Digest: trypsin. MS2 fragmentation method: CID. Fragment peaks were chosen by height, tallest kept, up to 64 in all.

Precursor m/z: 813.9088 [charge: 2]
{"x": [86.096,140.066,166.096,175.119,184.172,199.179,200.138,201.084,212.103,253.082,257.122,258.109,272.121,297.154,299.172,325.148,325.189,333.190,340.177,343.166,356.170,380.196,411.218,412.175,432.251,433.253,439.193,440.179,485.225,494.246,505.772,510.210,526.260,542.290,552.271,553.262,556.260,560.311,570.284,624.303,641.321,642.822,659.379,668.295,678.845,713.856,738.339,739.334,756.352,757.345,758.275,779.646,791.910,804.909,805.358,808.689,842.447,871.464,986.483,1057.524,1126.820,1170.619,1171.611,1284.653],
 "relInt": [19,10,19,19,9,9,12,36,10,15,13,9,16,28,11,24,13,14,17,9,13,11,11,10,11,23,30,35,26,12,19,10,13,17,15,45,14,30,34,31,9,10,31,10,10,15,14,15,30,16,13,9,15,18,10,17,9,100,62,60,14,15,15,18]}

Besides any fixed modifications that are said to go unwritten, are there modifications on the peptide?
No, nothing to report.

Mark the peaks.
175.119 y1; 333.190 y3; 432.251 y4; 560.311 y6; 659.379 y7; 871.464 y9; 986.483 y10; 1057.524 y11; 1170.619 y12; 1284.653 y13; 642.822 y13^2; 713.856 y15^2; 201.084 b2; 272.121 b3; 343.166 b4; 570.284 b6; 641.321 b7; 756.352 b8; 485.225 y10-NH3^2; 325.148 b4-H2O; 439.193 b5-H2O; 440.179 b5-NH3; 552.271 b6-H2O; 553.262 b6-NH3; 624.303 b7-NH3; 738.339 b8-H2O; 739.334 b8-NH3; 542.290 a6; 804.909 precursor-H2O^2; 257.122 internal-AAN; 299.172 internal-ANL; 86.096 imm. L/I

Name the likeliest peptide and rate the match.
* EAAANLADPDVGAVTGR | 99%

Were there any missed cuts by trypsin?
No missed sites.

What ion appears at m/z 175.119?
m/z 175.119 represents y1, namely the last residue (R), charge 1+.

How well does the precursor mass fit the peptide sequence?
m/z (calc) = 813.9077; error = +1.3 ppm.

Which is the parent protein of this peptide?
Glycosyl transferase (HFX_1581, I3R4X7), residues 150 to 166.